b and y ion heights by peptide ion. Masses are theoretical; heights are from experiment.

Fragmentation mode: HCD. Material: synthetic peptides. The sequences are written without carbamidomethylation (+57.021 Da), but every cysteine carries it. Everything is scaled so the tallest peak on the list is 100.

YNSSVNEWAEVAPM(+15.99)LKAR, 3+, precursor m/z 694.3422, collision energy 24
175.119;14 = y1
278.114;52 = b2
365.146;6 = b3
366.215;11 = y6^2+
487.335;9 = y4
515.789;7 = y9^2+
551.308;14 = y10^2+
644.348;13 = y11^2+
708.869;11 = y12^2+
731.423;18 = y6
765.890;42 = y13^2+
802.460;8 = y7
815.424;15 = y14^2+
858.941;24 = y15^2+
902.457;100 = y16^2+
959.478;26 = y17^2+
1030.571;9 = y9

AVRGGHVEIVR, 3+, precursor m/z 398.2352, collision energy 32
171.113;2 = b2
175.119;27 = y1
274.187;10 = y2
289.662;50 = b6^2+
327.214;3 = b3
339.196;7 = b7^2+
376.724;4 = y6^2+
384.235;1 = b4
387.271;37 = y3
403.717;16 = b8^2+
433.746;2 = y8^2+
441.257;17 = b5
460.259;3 = b9^2+
511.796;3 = y9^2+
516.314;100 = y4
578.316;94 = b6
615.382;40 = y5
677.384;1 = b7
806.427;3 = b8
809.463;1 = y7
866.484;2 = y8

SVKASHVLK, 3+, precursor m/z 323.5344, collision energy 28
147.113;98 = y1
187.108;32 = b2
248.666;21 = y4^2+
260.197;61 = y2
292.182;20 = y5^2+
305.669;34 = b6^2+
327.700;37 = y6^2+
355.203;7 = b7^2+
359.265;28 = y3
386.240;4 = b4
391.748;62 = y7^2+
441.282;4 = y8^2+
473.272;5 = b5
496.324;21 = y4
583.356;43 = y5
610.331;48 = b6
654.393;100 = y6
709.399;4 = b7
782.488;6 = y7